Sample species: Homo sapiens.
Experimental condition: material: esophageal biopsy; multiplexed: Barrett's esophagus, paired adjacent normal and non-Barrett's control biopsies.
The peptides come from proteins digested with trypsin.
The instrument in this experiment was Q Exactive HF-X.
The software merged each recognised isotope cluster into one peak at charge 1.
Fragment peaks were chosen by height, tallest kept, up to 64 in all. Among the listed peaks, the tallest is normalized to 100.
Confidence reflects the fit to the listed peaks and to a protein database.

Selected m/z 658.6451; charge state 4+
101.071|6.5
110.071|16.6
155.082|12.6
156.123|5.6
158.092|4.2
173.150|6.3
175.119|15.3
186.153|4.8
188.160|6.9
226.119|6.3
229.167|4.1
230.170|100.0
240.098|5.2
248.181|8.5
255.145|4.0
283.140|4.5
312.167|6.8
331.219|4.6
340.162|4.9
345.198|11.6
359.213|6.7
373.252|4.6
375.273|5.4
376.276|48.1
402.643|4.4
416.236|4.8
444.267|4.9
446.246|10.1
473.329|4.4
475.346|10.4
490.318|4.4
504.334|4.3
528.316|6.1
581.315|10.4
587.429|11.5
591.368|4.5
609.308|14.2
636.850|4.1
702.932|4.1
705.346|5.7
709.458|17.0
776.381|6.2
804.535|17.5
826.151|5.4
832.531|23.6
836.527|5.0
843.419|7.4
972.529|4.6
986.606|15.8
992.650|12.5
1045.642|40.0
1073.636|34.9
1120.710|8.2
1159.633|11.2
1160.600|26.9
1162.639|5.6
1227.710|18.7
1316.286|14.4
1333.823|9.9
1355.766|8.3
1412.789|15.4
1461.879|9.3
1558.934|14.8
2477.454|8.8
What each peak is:
376.276,y(1)+
992.650,y(5)+
1120.710,y(6)+
1333.823,y(9)+
702.932,y(10)++
1461.879,y(11)+
1558.934,y(12)+
587.429,b(1)+
373.252,b(3)++
832.531,b(4)+
986.606,b(6)+
1073.636,b(7)+
1227.710,b(9)+
1355.766,b(11)+
1412.789,b(12)+
528.316,b(7)-H2O++
804.535,a(4)+
1045.642,a(7)+
1316.286,parent++
226.119,internal PGA
283.140,internal PGAG
340.162,internal PGAGG
101.071,imm Q
230.170,whole tag
Shortlist:
#1 (tmt)-K(tmt)TGSPGSPGAGGVQSTAK(tmt)K(tmt) (confidence 0.99)
PTMs: a TMT 6/10/11-plex tag on the N-terminus, a TMT 6/10/11-plex tag on K1, a TMT 6/10/11-plex tag on K18 and a TMT 6/10/11-plex tag on K19
Elemental formula: C103[13C]16H203N27[15N]4O34
Theoretical neutral mass: 2630.5527 Da
Matched intensity: 58%
Bonds covered: 13 of 18
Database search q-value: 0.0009
Protein match: Cytoplasmic dynein 1 light intermediate chain 2 (DYNC1LI2, O43237)
Protein's organism: Homo sapiens
Precursor neutral mass: 2630.551 Da
Order taken from the database: T2-G3, P5-G6, S15-K18